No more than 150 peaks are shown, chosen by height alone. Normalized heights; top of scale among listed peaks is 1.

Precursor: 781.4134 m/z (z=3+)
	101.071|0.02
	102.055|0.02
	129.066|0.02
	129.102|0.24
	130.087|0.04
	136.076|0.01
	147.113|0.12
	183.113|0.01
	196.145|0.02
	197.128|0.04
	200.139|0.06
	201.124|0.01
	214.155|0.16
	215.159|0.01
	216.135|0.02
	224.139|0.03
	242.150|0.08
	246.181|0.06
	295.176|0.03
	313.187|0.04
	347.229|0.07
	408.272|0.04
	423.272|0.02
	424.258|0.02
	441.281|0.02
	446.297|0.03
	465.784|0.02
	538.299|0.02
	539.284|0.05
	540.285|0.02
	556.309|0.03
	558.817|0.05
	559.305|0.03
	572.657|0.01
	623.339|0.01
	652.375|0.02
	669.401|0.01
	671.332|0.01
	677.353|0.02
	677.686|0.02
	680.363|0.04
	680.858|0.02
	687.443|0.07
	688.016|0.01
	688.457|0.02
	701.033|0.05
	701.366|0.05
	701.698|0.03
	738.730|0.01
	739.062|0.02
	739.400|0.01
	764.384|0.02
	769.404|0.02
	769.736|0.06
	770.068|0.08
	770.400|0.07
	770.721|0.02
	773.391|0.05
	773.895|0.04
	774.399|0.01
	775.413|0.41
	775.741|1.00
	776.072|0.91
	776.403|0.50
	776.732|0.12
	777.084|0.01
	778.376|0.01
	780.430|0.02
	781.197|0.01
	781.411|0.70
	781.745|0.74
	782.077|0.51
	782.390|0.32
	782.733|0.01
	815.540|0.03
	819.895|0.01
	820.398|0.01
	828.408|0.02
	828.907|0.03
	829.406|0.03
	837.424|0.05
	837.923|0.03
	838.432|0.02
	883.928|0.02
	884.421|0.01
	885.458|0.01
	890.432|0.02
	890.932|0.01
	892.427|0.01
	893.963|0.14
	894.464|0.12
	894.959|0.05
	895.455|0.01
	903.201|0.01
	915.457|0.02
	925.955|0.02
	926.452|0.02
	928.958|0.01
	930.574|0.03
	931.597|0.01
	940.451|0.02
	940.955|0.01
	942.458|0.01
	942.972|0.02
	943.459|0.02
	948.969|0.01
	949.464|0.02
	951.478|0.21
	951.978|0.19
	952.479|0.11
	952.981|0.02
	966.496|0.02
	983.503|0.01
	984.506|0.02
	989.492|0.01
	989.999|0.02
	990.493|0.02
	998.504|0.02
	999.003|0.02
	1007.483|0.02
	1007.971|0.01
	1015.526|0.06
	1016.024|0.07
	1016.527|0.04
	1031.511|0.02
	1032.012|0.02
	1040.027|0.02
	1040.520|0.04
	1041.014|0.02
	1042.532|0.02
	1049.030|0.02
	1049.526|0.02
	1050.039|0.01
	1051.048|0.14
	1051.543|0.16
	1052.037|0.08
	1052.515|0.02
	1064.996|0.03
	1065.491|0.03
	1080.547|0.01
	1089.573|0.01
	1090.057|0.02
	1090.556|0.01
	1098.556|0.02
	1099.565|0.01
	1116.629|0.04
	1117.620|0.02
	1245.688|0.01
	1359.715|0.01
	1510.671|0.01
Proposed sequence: QIAKN(deam)LQGENEGEDKGAIVTVK (99%)
Theoretical neutral mass: 2341.2125 Da
Precursor error: +2.5 ppm
Explained intensity: 87%
Bond coverage: 18 of 21
Precursor neutral mass: 2341.218 Da
Residues whose order the peaks leave open: G8-E9, G12-E13, G16-A17
Annotated peaks: 147.11: y1 +K, 246.18: y2 +V, 347.23: y3 +T, 446.30: y4 +V, 687.44: y7 +GAI, 815.54: y8 +K, 408.27: y8²⁺, 930.57: y9 +D, 465.78: y9²⁺, 1116.63: y11 +GE, 558.82: y11²⁺, 623.34: y12²⁺ +E, 1359.72: y13 +N, 680.36: y13²⁺, 773.39: y15²⁺ +GE, 837.42: y16²⁺ +Q, 893.96: y17²⁺ +L, 951.48: y18²⁺ +N(deam), 1015.53: y19²⁺ +K, 677.35: y19³⁺, 1051.05: y20²⁺ +A, 701.03: y20³⁺, 738.73: y21³⁺ +I, 242.15: b2 +QI, 313.19: b3 +A, 441.28: b4 +K, 556.31: b5 +N(deam), 669.40: b6 +L, 828.41: b15²⁺, 892.43: b17²⁺ +GA, 948.97: b18²⁺ +I, 998.50: b19²⁺ +V, 1049.03: b20²⁺ +T, 1098.56: b21²⁺ +V, 129.10: y1-H2O, 130.09: y1-NH3, 764.38: y15-H2O²⁺, 828.91: y16-NH3²⁺, 885.46: y17-NH3²⁺, 942.97: y18-NH3²⁺, 1042.53: y20-NH3²⁺, 224.14: b2-H2O, 295.18: b3-H2O, 423.27: b4-H2O, 424.26: b4-NH3, 538.30: b5-H2O, 539.28: b5-NH3, 652.38: b6-NH3, 966.50: b9-NH3, 1080.55: b10-NH3, 1510.67: b14-NH3, 819.90: b15-NH3²⁺, 940.45: b18-NH3²⁺, 989.49: b19-H2O²⁺, 990.00: b19-NH3²⁺, 1040.03: b20-H2O²⁺, 1040.52: b20-NH3²⁺, 1090.06: b21-NH3²⁺, 101.07: a1, 214.16: a2, 775.41: p-H2O³⁺, 775.74: p-NH3³⁺, 781.41: p³⁺, 129.07: int(GA), 183.11: int(VT-H2O), 200.14: int(AK), 201.12: int(VT), 102.06: Imm-E, 215.16: a2 iso1, 540.29: b5-NH3 iso1, 677.69: y19³⁺ iso1, 680.86: y13²⁺ iso1, 701.37: y20³⁺ iso1, 701.70: y20³⁺ iso2, 739.06: y21³⁺ iso1, 739.40: y21³⁺ iso2, 773.90: y15²⁺ iso1, 774.40: y15²⁺ iso2, 776.07: p-NH3³⁺ iso1, 776.40: p-NH3³⁺ iso2, 776.73: p-NH3³⁺ iso3, 781.75: p³⁺ iso1, 782.08: p³⁺ iso2, 820.40: b15-NH3²⁺ iso1, 829.41: y16-NH3²⁺ iso1, 837.92: y16²⁺ iso1, 838.43: y16²⁺ iso2, 894.46: y17²⁺ iso1, 894.96: y17²⁺ iso2, 895.46: y17²⁺ iso3, 940.96: b18-NH3²⁺ iso1, 949.46: b18²⁺ iso1, 951.98: y18²⁺ iso1, 952.48: y18²⁺ iso2, 952.98: y18²⁺ iso3, 990.49: b19-NH3²⁺ iso1, 999.00: b19²⁺ iso1, 1016.02: y19²⁺ iso1, 1016.53: y19²⁺ iso2, 1041.01: b20-NH3²⁺ iso1, 1049.53: b20²⁺ iso1, 1051.54: y20²⁺ iso1, 1052.04: y20²⁺ iso2, 1090.56: b21-NH3²⁺ iso1

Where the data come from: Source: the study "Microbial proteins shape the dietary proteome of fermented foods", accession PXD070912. Metaproteomic survey of 17 fermented foods, each analysed in triplicate, to measure how much microbial protein contributes to the food proteome. This subset holds three tempeh runs. Experimental condition: material: tempeh; extract: SDS lysate, S-Trap tryptic peptides. Digestion: trypsin. The spectra come from Orbitrap Exploris 480, and fragmentation was by HCD.